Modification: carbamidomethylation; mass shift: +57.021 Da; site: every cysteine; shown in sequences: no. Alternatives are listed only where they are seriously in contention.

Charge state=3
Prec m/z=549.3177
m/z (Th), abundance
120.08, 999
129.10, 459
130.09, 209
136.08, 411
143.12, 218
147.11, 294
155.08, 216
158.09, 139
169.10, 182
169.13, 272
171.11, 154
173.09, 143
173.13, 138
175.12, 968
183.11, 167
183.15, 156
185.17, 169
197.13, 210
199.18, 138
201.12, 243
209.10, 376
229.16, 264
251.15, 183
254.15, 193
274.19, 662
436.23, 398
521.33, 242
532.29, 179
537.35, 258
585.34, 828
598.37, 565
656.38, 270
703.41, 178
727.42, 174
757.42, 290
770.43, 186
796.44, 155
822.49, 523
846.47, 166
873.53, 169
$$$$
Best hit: RPVALLDGPAAPVDVR
Match probability: 0.90
Chemical formula: C73H124N22O21
Calculated monoisotopic mass: 1644.9311 Da
Share of listed intensity explained: 30%
Backbone bonds with an ion: 6 of 15
Taxon: Streptomyces rimosus
Neutral mass: 1644.931 Da
Fragment ions: 158.09 is y1-NH3, 175.12 is y1, 274.19 is y2, 537.35 is b5, 585.34 is y5, 656.38 is y6, 822.49 is b8

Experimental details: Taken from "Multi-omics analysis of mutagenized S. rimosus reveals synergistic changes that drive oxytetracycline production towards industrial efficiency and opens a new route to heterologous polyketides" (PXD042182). The sample material stems from Streptomyces rimosus subsp. rimosus. Digestion: trypsin. Run on Q Exactive HF. These are deconvoluted peaks, so an ion of higher charge, the precursor included, can appear at its 1+ m/z.